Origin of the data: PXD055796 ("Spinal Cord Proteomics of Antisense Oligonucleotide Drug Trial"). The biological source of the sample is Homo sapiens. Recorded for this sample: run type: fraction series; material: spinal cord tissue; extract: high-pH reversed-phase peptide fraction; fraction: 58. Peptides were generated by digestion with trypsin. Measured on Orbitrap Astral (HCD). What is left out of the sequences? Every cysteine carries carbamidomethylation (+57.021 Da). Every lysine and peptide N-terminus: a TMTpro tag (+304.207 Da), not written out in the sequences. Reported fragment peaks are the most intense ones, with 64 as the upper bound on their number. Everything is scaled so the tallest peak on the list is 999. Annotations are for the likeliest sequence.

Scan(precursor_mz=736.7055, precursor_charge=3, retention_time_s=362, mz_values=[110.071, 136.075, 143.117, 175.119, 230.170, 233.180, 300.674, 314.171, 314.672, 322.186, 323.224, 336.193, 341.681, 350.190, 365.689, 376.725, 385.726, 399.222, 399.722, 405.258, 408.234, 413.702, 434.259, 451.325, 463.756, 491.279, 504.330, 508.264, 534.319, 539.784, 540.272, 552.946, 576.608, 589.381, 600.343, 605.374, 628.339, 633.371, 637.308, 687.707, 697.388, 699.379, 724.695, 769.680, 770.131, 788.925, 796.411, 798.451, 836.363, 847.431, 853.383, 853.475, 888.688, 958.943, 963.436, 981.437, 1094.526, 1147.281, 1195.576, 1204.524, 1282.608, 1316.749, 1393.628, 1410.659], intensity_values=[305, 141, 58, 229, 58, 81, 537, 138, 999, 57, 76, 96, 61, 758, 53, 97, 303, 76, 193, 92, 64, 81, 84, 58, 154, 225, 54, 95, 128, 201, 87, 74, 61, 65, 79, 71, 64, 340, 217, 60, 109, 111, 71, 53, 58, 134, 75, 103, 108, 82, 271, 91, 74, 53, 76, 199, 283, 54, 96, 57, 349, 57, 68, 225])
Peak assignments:
y1+ 175.119
y2+ 322.186
y3+ 508.264
y4+ 637.308
y6+ 853.383
y7+ 981.437
y8+ 1094.526
y9+ 1195.576
y10+ 1282.608
y11+ 1410.659
b1+ 434.259
b2+ 491.279
b3+ 628.339
b3++ 314.672
b4+ 699.379
b4++ 350.190
b5+ 798.451
b5++ 399.722
b6++ 463.756
y6-NH3+ 836.363
y7-H2O+ 963.436
y11-NH3+ 1393.628
a3+ 600.343
imm(H) 110.071
Possible sequences:
1. EGHAVQSTLQSEEWFR (99%)
PTMs: only the fixed ones
Chemical formula: C91[13C]7H147N25[15N]2O31
Monoisotopic mass: 2207.0932 Da
Precursor error: +0.7 ppm
Backbone bonds with an ion: 14 of 15
Source protein: Neurofilament heavy polypeptide (NEFH, P12036)
Protein positions: 279-294
Cleavage: one end was not made by the enzyme
Residues whose order the peaks leave open: S11-E12